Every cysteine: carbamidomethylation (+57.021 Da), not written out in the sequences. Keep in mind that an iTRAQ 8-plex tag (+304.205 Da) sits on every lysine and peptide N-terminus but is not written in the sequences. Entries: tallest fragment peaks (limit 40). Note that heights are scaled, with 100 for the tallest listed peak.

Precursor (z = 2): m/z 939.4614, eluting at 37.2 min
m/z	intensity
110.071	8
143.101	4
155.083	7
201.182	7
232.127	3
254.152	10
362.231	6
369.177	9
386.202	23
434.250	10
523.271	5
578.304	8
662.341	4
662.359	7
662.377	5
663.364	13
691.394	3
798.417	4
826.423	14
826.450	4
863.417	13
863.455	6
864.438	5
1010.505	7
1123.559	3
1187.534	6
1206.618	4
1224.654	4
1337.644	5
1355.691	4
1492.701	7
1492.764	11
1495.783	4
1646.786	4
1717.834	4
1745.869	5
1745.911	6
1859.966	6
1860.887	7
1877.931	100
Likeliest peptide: GSEIGDFLTMHPGVN 99%
Formula: C75[13C]7H128N21[15N]O26S
Monoisotopic mass: 1876.9296 Da
Bonds covered: 10 of 14
Peptide ends: one end was not made by the enzyme
Peak annotations:
ion	m/z
immonium H	110.07
y2	232.13
b1	362.23
y4-NH3	369.18
y4	386.20
y5	523.27
b3	578.30
b4	691.39
b6	863.46
b14-H2O++	864.44
b7	1010.51
y11	1187.53
b9-H2O	1206.62
b9	1224.65
b10	1355.69
b11	1492.76
b13	1646.79
b14	1745.87
prec	1877.93

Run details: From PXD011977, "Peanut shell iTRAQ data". The sample material stems from Arachis hypogaea. Protein digestion was performed with trypsin. The mass spectrometer used for acquisition was TripleTOF 5600.